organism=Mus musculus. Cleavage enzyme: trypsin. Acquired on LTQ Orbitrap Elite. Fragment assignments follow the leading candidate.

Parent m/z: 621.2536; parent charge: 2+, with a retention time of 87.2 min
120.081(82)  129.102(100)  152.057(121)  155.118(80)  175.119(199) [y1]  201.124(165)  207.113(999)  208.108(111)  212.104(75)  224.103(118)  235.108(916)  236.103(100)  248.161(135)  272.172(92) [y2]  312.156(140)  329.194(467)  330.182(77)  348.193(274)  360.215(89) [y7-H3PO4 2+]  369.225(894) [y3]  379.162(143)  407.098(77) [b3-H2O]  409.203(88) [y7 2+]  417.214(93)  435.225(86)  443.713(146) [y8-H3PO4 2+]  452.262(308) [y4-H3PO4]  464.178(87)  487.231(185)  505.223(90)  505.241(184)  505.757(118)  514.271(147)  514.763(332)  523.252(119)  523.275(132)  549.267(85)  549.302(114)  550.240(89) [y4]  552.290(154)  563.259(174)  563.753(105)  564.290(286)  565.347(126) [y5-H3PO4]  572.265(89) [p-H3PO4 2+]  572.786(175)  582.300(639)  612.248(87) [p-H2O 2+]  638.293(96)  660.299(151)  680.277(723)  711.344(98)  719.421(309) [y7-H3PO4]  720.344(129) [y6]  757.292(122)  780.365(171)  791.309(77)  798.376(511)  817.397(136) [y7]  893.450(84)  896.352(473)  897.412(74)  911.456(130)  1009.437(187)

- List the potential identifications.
  QES(+79.97)PGIT(+79.97)PPR (high, 99%)

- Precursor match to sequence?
  Theoretical m/z = 621.2518, thus error = +2.9 ppm.

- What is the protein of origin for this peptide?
  Proliferation marker protein Ki-67 (Mki67, E9PVX6), residues 521 to 530.